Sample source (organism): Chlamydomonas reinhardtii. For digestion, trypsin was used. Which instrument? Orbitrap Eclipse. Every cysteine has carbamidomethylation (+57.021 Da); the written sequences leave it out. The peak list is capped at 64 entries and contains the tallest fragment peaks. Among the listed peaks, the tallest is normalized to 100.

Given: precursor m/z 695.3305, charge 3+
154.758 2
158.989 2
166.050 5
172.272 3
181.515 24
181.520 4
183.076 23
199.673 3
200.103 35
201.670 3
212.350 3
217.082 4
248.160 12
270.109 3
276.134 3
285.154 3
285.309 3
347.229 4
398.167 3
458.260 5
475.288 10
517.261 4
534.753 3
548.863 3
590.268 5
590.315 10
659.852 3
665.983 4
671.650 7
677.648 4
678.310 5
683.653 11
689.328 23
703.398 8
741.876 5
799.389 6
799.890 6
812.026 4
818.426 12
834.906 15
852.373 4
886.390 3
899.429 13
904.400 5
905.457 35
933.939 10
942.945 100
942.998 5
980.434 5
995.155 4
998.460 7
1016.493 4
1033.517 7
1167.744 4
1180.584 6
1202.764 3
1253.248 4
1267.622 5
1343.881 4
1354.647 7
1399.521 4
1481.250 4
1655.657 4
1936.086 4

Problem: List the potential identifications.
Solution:
  AQSEADKSSFQSDLDQVTK (firm)

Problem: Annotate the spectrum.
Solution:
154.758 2 unassigned
158.989 2 unassigned
166.050 5 unassigned
172.272 3 unassigned
181.515 24 unassigned
181.520 4 unassigned
183.076 23 b(2)-NH3
199.673 3 unassigned
200.103 35 b(2)
201.670 3 unassigned
212.350 3 unassigned
217.082 4 int(SE)
248.160 12 y(2)
270.109 3 b(3)-NH3
276.134 3 int(FQ)
285.154 3 unassigned
285.309 3 unassigned
347.229 4 y(3)
398.167 3 b(4)-H2O
458.260 5 y(4)-NH3
475.288 10 y(4)
517.261 4 y(9)²⁺
534.753 3 unassigned
548.863 3 unassigned
590.268 5 b(11)²⁺
590.315 10 y(5)
659.852 3 unassigned
665.983 4 unassigned
671.650 7 y(18)³⁺
677.648 4 unassigned
678.310 5 unassigned
683.653 11 unassigned
689.328 23 precursor-H2O³⁺
703.398 8 y(6)
741.876 5 y(13)²⁺
799.389 6 y(14)²⁺
799.890 6 y(14)²⁺ 13C
812.026 4 unassigned
818.426 12 y(7)
834.906 15 y(15)²⁺
852.373 4 unassigned
886.390 3 b(9)-H2O
899.429 13 y(16)²⁺
904.400 5 b(9)
905.457 35 y(8)
933.939 10 y(17)-H2O²⁺
942.945 100 y(17)²⁺
942.998 5 unassigned
980.434 5 unassigned
995.155 4 unassigned
998.460 7 y(18)-NH3²⁺
1016.493 4 y(9)-NH3
1033.517 7 y(9)
1167.744 4 unassigned
1180.584 6 y(10)
1202.764 3 unassigned
1253.248 4 unassigned
1267.622 5 y(11)
1343.881 4 unassigned
1354.647 7 y(12)
1399.521 4 unassigned
1481.250 4 unassigned
1655.657 4 unassigned
1936.086 4 unassigned